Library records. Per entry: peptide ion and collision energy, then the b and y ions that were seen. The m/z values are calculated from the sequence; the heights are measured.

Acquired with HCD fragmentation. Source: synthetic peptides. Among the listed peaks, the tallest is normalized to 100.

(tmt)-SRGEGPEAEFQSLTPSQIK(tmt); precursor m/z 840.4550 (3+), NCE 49
> 237.155 4 b2 2+
> 265.666 3 b3 2+
> 317.202 16 b1
> 330.187 13 b4 2+
> 358.698 11 b5 2+
> 376.276 100 y1
> 407.224 21 b6 2+
> 471.746 99 b7 2+
> 473.303 13 b2
> 489.360 47 y2
> 507.264 27 b8 2+
> 530.325 4 b3
> 571.786 56 b9 2+
> 617.418 10 y3
> 645.320 10 b10 2+
> 659.367 26 b4
> 704.450 23 y4
> 709.349 4 b11 2+
> 716.389 13 b5
> 801.503 21 y5
> 813.442 4 b6
> 902.551 3 y6
> 942.484 46 b7
> 995.520 3 y16 2+
> 1013.521 15 b8
> 1142.564 30 b9
> 1289.632 4 b10

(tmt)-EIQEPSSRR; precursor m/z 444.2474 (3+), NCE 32
> 166.114 2 y2 2+
> 175.119 53 y1
> 301.672 100 y5 2+
> 331.220 4 y2
> 359.213 20 b1
> 366.193 4 y6 2+
> 418.252 3 y3
> 472.297 41 b2
> 486.765 9 y8 2+
> 505.284 11 y4
> 578.812 15 b8 2+
> 600.355 44 b3
> 602.337 23 y5
> 729.398 53 b4
> 731.379 6 y6

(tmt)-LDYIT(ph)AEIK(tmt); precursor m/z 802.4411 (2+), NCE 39
> 343.254 43 b1
> 376.276 54 y1
> 458.281 100 b2
> 489.360 32 y2
> 618.402 10 y3
> 621.345 35 b3
> 689.440 23 y4
> 734.429 14 b4

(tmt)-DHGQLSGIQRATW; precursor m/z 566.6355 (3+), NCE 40
> 205.097 8 y1
> 241.632 73 b2 2+
> 270.142 31 b3 2+
> 306.145 4 y2
> 334.172 100 b4 2+
> 345.197 41 b1
> 390.714 5 b5 2+
> 434.230 2 b6 2+
> 462.740 3 b7 2+
> 482.256 24 b2
> 533.283 5 y4
> 539.278 43 b3
> 661.342 13 y5
> 667.336 18 b4
> 774.426 4 y6
> 780.420 1 b5
> 831.447 17 y7
> 918.479 28 y8
> 1031.563 8 y9

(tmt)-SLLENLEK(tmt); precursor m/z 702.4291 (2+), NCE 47
> 317.202 100 b1
> 376.276 45 y1
> 430.286 75 b2
> 505.318 21 y2
> 543.370 37 b3
> 618.402 10 y3
> 672.413 34 b4
> 732.445 10 y4
> 786.456 26 b5
> 861.488 5 y5
> 899.540 4 b6
> 974.572 3 y6
> 1028.583 3 b7

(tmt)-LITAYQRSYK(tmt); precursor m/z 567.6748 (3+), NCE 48
> 343.254 100 b1
> 376.276 61 y1
> 391.740 3 y4 2+
> 456.338 54 b2
> 538.327 6 b7 2+
> 557.386 75 b3
> 623.343 4 y8 2+
> 626.371 42 y3
> 628.423 52 b4
> 679.885 4 y9 2+
> 791.486 11 b5
> 919.545 3 b6
> 1245.679 5 y8

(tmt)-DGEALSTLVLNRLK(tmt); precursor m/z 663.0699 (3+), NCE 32
> 323.234 7 y3 2+
> 345.197 54 b1
> 376.276 100 y1
> 380.256 5 y4 2+
> 402.219 11 b2
> 436.798 9 y5 2+
> 486.332 7 y6 2+
> 489.360 46 y2
> 531.261 35 b3
> 542.874 11 y7 2+
> 593.398 9 y8 2+
> 602.298 24 b4
> 636.914 20 y9 2+
> 645.461 2 y3
> 693.456 18 y10 2+
> 715.382 16 b5
> 728.974 37 y11 2+
> 749.925 38 b12 2+
> 759.504 7 y4
> 793.496 8 y12 2+
> 802.414 7 b6
> 806.467 23 b13 2+
> 822.006 41 y13 2+
> 872.588 10 y5
> 903.462 16 b7
> 971.656 6 y6
> 1016.546 10 b8
> 1115.615 8 b9

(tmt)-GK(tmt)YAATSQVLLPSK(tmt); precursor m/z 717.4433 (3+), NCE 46
> 280.684 13 y3 2+
> 287.192 4 b1
> 322.728 6 b2 2+
> 376.276 72 y1
> 404.260 13 b3 2+
> 439.779 29 b4 2+
> 463.308 41 y2
> 475.297 33 b5 2+
> 525.821 34 b6 2+
> 560.361 100 y3
> 569.337 36 b7 2+
> 633.366 44 b8 2+
> 644.450 7 b2
> 673.445 13 y4
> 682.901 5 b9 2+
> 786.529 4 y5
> 807.513 6 b3
> 878.550 7 b4
> 949.587 6 b5
> 1050.635 4 b6
> 1137.667 4 b7
> 1265.725 3 b8

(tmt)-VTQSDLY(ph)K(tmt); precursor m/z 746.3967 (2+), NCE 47
> 329.239 100 b1
> 376.276 58 y1
> 430.286 44 b2
> 558.345 25 b3
> 619.305 18 y2
> 645.377 10 b4
> 732.389 22 y3
> 760.404 64 b5
> 847.416 3 y4
> 873.488 9 b6
> 934.448 5 y5